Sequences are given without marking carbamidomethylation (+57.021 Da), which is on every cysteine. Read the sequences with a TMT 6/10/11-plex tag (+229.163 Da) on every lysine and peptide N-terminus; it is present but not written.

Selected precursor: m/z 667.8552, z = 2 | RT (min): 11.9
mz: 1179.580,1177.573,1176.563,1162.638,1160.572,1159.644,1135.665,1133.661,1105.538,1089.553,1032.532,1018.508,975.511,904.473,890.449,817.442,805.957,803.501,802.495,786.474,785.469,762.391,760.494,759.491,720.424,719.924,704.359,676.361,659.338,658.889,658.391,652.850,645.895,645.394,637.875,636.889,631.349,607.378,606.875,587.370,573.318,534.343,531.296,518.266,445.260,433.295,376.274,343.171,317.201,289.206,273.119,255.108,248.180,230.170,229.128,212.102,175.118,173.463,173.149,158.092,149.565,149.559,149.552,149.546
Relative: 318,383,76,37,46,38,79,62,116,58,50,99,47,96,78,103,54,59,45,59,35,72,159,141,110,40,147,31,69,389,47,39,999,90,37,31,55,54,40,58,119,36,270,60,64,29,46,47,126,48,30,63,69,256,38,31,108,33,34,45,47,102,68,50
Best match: SQQMLSAGGAR (confidence 0.99)
Formula: C51[13C]4H96N17[15N]O18S
Precursor mass error: -1.3 ppm
Bonds covered: 10 of 10
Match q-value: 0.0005
Taxon: Chaetomium thermophilum
Observed mass: 1333.696 Da
Explained peaks:
- y1, 175.118
- y6, 518.266
- y7, 631.349
- y8, 762.391
- y9, 890.449
- y10, 1018.508
- b1, 317.201
- b2, 445.260
- b3, 573.318
- b4, 704.359
- b5, 817.442
- b6, 904.473
- b7, 975.511
- b8, 1032.532
- b9, 1089.553
- y1-17, 158.092
- y2-17, 229.128
- y4-17, 343.171
- a1, 289.206
- a4, 676.361
- p-17^2, 659.338
- internal SAGG, 273.119
- intact tag, 230.170

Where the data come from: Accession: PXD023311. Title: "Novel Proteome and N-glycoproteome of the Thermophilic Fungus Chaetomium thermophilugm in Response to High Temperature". Taxonomy: Thermochaetoides thermophila. Sample details: strain: CGMCC 3.17990; material: mycelium; medium: CCM medium; time: 3 days growth; temperature: 30, 50 and 55 °C mixed in one TMT set; fraction: 16. Digestion enzyme: trypsin. Measured on Q Exactive Plus (HCD).